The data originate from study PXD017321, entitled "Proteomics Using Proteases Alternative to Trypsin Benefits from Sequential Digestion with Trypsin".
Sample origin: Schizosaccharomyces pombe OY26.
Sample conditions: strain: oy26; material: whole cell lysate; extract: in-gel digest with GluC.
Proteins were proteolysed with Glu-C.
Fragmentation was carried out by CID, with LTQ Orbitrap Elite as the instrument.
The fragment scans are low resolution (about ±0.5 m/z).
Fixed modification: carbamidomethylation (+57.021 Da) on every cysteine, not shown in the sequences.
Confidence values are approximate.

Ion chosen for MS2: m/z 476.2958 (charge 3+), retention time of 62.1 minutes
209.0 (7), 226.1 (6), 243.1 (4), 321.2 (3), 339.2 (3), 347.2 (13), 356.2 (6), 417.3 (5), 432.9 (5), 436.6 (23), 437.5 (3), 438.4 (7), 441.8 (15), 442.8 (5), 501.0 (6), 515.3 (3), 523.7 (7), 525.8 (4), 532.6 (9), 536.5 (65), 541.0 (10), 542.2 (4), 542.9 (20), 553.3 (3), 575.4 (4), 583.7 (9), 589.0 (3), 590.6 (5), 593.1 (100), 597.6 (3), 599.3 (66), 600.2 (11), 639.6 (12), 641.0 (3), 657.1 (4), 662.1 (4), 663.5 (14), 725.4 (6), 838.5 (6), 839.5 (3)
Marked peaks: {"347.2": "y3", "575.4": "y5", "501.0": "y9++", "536.5": "y10++", "593.1": "y11++", "657.1": "y12++", "243.1": "b2", "356.2": "b3", "541.0": "b10++", "597.6": "b11++", "641.0": "b12++", "226.1": "b2-NH3", "339.2": "b3-NH3"}
What it could be: {"NKIAGRIVLDLSK": 0.99}
Mods: none | Calculated monoisotopic mass: 1425.8667 Da | Matched intensity: 46% | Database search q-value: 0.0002 | Protein match: Alcohol dehydrogenase (adh1, P00332) | Position in protein: 338-350 | Measured neutral mass: 1425.866 Da | Residues whose order the peaks leave open: G5-V8, L9-D10